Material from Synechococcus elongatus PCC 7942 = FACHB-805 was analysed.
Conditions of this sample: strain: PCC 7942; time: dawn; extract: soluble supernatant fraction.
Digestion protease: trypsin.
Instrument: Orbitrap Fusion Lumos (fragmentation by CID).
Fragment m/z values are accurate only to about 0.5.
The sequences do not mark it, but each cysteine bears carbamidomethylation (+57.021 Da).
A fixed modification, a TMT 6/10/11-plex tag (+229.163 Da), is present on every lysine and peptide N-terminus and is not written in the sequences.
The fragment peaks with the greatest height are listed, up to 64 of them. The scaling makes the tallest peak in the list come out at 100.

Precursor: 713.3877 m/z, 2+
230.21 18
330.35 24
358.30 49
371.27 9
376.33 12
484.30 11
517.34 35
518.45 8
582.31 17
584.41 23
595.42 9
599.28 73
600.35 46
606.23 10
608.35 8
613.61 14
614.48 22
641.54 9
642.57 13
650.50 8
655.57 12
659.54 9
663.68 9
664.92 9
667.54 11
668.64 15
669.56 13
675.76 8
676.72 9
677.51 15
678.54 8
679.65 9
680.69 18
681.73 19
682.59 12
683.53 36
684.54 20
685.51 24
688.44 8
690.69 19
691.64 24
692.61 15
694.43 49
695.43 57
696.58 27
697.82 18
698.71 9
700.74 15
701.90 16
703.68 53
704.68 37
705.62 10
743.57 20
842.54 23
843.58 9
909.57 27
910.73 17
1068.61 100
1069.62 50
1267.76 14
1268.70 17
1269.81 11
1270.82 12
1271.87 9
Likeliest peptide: QPEVPEWVGR
Posterior probability: 90%
Modifications: only the fixed ones; Theoretical neutral mass: 1424.7615 Da; Precursor mass error: -0.5 ppm; Share of listed intensity explained: 34%; Bond coverage: 4 of 9; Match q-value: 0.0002; Protein: MAPEG family protein (Synpcc7942_0523, Q31QW4); Location: 42-51; Observed mass: 1424.761 Da
Peak annotations: 1068.61 -> y9; 1069.62 -> y9 isotope; 358.30 -> b1; 683.53 -> b4; 517.34 -> y4; 909.57 -> b6; 330.35 -> a1; 584.41 -> b3; 842.54 -> y7; 684.54 -> b4 isotope; 743.57 -> y6; 910.73 -> b6 isotope; 655.57 -> a4; 843.58 -> y7 isotope; 518.45 -> y4 isotope